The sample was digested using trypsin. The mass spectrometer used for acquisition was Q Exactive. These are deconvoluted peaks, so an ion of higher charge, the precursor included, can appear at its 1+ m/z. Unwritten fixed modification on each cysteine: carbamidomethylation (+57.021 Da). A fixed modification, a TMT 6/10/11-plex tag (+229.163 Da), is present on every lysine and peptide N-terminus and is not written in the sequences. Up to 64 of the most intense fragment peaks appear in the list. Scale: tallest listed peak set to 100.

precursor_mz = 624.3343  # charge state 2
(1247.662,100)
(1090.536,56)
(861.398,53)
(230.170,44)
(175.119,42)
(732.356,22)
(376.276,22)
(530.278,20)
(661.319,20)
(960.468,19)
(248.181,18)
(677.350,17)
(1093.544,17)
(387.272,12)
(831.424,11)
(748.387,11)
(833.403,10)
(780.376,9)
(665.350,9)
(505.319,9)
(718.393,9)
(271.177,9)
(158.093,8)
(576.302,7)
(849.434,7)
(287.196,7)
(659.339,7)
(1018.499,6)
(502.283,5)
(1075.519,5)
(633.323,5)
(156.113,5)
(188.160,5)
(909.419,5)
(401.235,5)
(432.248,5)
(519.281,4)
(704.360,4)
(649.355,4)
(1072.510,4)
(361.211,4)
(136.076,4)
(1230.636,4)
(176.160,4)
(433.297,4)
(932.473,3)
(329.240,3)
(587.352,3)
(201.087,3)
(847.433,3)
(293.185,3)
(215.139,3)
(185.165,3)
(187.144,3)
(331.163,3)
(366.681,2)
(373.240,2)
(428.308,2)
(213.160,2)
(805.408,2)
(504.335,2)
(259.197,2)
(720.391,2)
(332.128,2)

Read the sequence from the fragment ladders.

The neutral mass calculated from the precursor m/z 624.3343 and charge 2+ is 1246.654 Da.

y-ion ladder, read starting at the C-terminus, from H2O plus a proton (19.018):
y1 175.119: +156.101 = R
y3 387.272: +212.153 = a gap that may be L/I + V (this step gives no order)
y5 587.352: +200.080 = a gap that may be A + E (this step gives no order)
y6 718.393: +131.041 = M
y7 847.433: +129.040 = E
From the last y ion up to MH+: 400.23 = a gap that may be G + N, after taking off the terminal +229.16 (this step gives no order)

Start at 1.007 (a proton) and follow the b series from the N-terminus:
b1 287.196: +286.189 = G with the terminal +229.16
b2 401.235: +114.039 = N
b3 530.278: +129.043 = E
b4 661.319: +131.041 = M
b5 732.356: +71.037 = A
b6 861.398: +129.042 = E
b7 960.468: +99.070 = V
Final b -> MH+ less water: 269.18 = a gap that may be L/I + R (this step gives no order)

From b 960.468, y 175.119 and the neutral mass: 113.08 = L/I

GNEMAEVLR matches; calculated mass 1246.654 Da. The ladders do not distinguish L from I.

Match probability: 99%
What each peak is: 158.093 (y1-NH3) | 175.119 (y1) | 230.170 (whole tag) | 259.197 (a1) | 271.177 (y2-NH3) | 287.196 (b1) | 332.128 (int. EMA) | 373.240 (a2) | 387.272 (y3) | 401.235 (b2) | 502.283 (a3) | 530.278 (b3) | 587.352 (y5) | 633.323 (a4) | 661.319 (b4) | 704.360 (a5) | 718.393 (y6) | 732.356 (b5) | 833.403 (a6) | 847.433 (y7) | 861.398 (b6) | 932.473 (a7) | 960.468 (b7) | 1247.662 (prec)